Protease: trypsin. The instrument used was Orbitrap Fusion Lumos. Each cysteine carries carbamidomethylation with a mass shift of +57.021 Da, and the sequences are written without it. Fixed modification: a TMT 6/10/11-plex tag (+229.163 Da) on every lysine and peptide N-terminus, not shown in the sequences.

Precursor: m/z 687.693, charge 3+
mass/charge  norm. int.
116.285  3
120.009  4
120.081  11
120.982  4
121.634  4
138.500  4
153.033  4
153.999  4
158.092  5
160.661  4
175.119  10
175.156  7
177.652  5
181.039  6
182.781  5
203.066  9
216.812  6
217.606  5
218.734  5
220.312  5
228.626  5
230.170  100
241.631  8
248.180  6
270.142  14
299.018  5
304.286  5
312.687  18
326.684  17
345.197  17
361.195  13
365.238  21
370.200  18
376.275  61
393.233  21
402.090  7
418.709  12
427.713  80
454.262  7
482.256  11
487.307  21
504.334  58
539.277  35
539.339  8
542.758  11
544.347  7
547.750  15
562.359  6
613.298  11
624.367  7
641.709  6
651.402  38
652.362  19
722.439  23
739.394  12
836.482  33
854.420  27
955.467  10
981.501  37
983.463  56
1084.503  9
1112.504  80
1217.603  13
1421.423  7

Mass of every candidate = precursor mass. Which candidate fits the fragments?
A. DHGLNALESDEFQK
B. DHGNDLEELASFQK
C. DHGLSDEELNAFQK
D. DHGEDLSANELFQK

Selected: C, DHGLSDEELNAFQK.

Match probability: 99%
Peaks accounted for: intact tag at 230.170, b6++ at 427.713, b8+ at 1112.504, y1+ at 376.275, y2+ at 504.334, b7+ at 983.463, y3+ at 651.402, b3+ at 539.277, y5+ at 836.482, b6+ at 854.420, y4+ at 722.439, y2-NH3+ at 487.307, b4+ at 652.362, b5++ at 370.200, b4++ at 326.684, b1+ at 345.197, b8-H2O++ at 547.750, b3++ at 270.142, b5-H2O++ at 361.195, b5+ at 739.394, b6-H2O++ at 418.709, b2+ at 482.256, immonium F at 120.081, b9++ at 613.298, a7+ at 955.467, a8+ at 1084.503, internal SD at 203.066, b2++ at 241.631, a4+ at 624.367, a2+ at 454.262